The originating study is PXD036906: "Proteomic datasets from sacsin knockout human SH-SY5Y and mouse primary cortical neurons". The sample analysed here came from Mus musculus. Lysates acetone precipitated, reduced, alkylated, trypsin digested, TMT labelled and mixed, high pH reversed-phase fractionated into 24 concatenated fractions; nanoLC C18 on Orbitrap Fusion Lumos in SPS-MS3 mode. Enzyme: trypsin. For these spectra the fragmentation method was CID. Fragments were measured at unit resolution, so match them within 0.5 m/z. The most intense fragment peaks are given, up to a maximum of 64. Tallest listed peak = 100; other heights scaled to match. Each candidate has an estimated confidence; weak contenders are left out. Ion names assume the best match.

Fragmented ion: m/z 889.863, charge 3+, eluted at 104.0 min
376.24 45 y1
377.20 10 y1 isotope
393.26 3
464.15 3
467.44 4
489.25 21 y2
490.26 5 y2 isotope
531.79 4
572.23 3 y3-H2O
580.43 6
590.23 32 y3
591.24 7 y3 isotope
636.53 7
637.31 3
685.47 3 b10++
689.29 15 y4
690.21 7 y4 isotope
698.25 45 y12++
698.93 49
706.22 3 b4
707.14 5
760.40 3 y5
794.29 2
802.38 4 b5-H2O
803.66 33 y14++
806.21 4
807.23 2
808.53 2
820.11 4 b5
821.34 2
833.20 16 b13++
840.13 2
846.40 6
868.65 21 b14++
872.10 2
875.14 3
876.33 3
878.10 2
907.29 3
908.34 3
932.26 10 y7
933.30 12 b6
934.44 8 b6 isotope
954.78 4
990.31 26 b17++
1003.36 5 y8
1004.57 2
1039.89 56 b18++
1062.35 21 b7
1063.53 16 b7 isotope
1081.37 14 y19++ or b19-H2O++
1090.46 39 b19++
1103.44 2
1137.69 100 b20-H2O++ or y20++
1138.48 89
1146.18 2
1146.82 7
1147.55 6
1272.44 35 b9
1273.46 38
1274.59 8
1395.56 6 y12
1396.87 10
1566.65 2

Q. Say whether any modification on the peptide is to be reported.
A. Yes, as follows: a TMT 6/10/11-plex tag on the N-terminus and a TMT 6/10/11-plex tag on K21.

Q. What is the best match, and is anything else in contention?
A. [+229.1629]-YLTVNIEPLPPVVAGDAVTLK[+229.1629]
How sure: 99%